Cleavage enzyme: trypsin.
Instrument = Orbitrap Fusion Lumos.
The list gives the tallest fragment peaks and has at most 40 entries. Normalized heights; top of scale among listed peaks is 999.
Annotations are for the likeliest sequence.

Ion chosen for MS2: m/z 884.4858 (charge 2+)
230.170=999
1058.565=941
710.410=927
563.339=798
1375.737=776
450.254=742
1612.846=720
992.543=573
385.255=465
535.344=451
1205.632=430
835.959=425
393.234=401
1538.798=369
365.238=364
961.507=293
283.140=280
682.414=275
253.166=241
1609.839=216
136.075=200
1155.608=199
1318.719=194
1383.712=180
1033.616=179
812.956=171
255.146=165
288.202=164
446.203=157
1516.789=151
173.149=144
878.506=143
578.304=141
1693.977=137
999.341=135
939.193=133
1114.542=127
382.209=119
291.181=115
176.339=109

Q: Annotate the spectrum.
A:
136.075: Y immonium
230.170: intact tag
255.146: y2-NH3
283.140: PAN internal
365.238: a1
385.255: y3
393.234: b1
446.203: PANY internal
450.254: b2
535.344: a3
563.339: b3
682.414: a4
710.410: b4
878.506: b6
961.507: y8
992.543: b7
1058.565: y9
1155.608: b8
1205.632: y10
1318.719: y11
1375.737: y12
1383.712: b10

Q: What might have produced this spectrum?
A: [+229.1629]-YGLFPANYVELRP (99%)

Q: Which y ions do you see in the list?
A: y3, y8, y9, y10, y11 and y12.

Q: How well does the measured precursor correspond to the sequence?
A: Error +0.7 ppm vs. calculated m/z 884.4852.